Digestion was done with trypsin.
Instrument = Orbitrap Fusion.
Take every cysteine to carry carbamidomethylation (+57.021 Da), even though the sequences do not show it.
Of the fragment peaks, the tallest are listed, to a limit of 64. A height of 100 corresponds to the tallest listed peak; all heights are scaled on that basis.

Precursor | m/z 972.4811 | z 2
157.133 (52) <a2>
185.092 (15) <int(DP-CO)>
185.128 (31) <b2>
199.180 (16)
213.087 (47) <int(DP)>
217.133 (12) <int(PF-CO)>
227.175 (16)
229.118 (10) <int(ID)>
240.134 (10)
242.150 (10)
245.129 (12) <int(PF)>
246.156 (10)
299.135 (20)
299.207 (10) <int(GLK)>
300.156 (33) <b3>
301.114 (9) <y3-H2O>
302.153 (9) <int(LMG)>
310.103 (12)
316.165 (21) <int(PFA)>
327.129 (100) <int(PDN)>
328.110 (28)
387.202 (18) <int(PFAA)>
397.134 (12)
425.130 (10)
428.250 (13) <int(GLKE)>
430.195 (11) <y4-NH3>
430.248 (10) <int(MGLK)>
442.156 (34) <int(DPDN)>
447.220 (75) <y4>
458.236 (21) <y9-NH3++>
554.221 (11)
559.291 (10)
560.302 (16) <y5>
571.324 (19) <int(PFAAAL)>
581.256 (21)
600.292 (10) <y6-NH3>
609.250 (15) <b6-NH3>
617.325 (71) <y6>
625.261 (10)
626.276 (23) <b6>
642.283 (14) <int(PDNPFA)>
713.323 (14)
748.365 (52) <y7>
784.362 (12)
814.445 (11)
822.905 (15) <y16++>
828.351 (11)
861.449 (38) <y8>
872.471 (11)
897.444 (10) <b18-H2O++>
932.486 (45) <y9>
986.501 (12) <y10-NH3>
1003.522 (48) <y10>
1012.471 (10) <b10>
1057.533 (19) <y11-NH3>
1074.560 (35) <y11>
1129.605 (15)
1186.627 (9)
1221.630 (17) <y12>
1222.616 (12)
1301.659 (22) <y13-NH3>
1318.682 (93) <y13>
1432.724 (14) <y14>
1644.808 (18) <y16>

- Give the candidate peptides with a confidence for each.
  {"AIDPDNPFAAALMGLKEGN": 0.99}

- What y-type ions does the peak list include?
  y4, y5, y6, y7, y8, y9, y10, y11, y12, y13, y14 and y16.

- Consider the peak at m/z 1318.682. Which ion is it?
  Ion y13 is the peak at m/z 1318.682: the last 13 residues (PFAAALMGLKEGN), charge 1+.

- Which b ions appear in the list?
  b2, b3, b6 and b10.

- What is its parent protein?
  Helicase, putative (SPO1417, Q5LTJ7, Ruegeria pomeroyi), residues 941 to 959.